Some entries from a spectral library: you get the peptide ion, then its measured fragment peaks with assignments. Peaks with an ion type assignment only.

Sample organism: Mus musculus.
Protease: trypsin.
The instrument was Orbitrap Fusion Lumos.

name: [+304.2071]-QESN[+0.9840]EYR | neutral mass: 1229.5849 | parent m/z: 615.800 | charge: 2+
(112.087, 6) "Imm-R-NH3"
(136.075, 45) "Imm-Y"
(158.092, 23) "y1-NH3"
(175.119, 59) "y1"
(203.066, 4) "int. SN[+0.9840]"
(245.076, 7) "int. N[+0.9840]E"
(305.214, 10) "tag ion"
(314.098, 4) "int. ESN[+0.9840]-H2O"
(321.155, 21) "y2-NH3"
(332.108, 8) "int. ESN[+0.9840]"
(338.182, 100) "y2"
(405.277, 4) "a1"
(433.272, 21) "b1"
(449.213, 7) "y3-H2O"
(450.198, 4) "y3-NH3"
(467.224, 73) "y3"
(534.320, 3) "a2"
(562.315, 12) "b2"
(565.224, 5) "y4-NH3"
(582.251, 5) "y4"
(649.346, 5) "b3"
(652.257, 3) "y5-NH3"
(669.283, 25) "y5"
(764.373, 37) "b4"
(798.325, 8) "y6"
(865.421, 8) "a5"
(893.415, 20) "b5"
Posterior probability: 99%

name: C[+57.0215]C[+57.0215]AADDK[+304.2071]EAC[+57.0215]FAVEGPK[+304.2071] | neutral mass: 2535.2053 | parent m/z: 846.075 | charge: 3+
(120.080, 14) "Imm-F"
(274.689, 11) "y2²⁺"
(293.073, 6) "a2"
(303.112, 10) "int. C[+57.0215]AA"
(305.214, 59) "tag ion"
(321.068, 39) "b2"
(361.117, 5) "int. EAC[+57.0215]"
(379.142, 26) "int. AC[+57.0215]F"
(392.105, 45) "b3"
(451.319, 69) "y1"
(463.143, 7) "b4"
(548.372, 68) "y2"
(605.393, 100) "y3"
(627.775, 4) "b8²⁺"
(633.385, 7) "int. K[+304.2071]EA"
(663.361, 13) "int. DDK[+304.2071]"
(675.185, 4) "b6-H2O"
(677.378, 9) "int. DK[+304.2071]E"
(716.425, 34) "y4-H2O"
(734.398, 5) "int. ADDK[+304.2071]"
(734.436, 53) "y4"
(748.415, 15) "int. DK[+304.2071]EA"
(792.406, 29) "int. DDK[+304.2071]E"
(833.503, 23) "y5"
(904.539, 10) "y6"
(1051.608, 5) "y7"
(1125.494, 4) "b7"
(1254.539, 8) "b8"
(1325.575, 6) "b9"
Posterior probability: 99%